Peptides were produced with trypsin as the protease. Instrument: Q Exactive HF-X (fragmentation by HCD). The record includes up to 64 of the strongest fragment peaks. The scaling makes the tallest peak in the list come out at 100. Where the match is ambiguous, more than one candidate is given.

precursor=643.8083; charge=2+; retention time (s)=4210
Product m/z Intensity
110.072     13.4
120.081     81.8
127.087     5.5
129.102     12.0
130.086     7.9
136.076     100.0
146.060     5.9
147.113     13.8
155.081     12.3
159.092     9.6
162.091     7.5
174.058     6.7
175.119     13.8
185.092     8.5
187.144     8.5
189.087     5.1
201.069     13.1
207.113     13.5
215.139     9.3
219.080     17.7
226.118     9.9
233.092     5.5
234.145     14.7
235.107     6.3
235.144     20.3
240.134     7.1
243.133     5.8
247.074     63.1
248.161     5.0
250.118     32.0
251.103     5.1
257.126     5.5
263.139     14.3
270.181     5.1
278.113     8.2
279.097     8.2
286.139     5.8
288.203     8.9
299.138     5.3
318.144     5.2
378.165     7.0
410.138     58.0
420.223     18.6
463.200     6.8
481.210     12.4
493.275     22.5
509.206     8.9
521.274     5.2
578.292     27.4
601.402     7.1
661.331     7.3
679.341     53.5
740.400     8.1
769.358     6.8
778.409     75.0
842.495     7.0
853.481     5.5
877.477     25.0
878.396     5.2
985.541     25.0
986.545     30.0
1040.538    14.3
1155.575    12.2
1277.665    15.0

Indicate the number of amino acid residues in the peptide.
Residue count: 11.

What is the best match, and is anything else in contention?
{"MDYVVTGTWSK": "99%"}

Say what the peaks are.
- y_1, 147.113
- y_2, 234.145
- y_3, 420.223
- y_4, 521.274
- y_5, 578.292
- y_6, 679.341
- y_7, 778.409
- y_8, 877.477
- y_9, 1040.538
- y_10, 1155.575
- b_2, 247.074
- b_3, 410.138
- b_4, 509.206
- y_1-H2O, 129.102
- y_1-NH3, 130.086
- y_6-H2O, 661.331
- a_2, 219.080
- a_4, 481.210
- YV-CO internal, 235.144
- DY-CO internal, 251.103
- YV internal, 263.139
- DY internal, 279.097
- DYV internal, 378.165
- imm. Y, 136.076
- imm. W, 159.092

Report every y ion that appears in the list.
y1, y2, y3, y4, y5, y6, y7, y8, y9 and y10.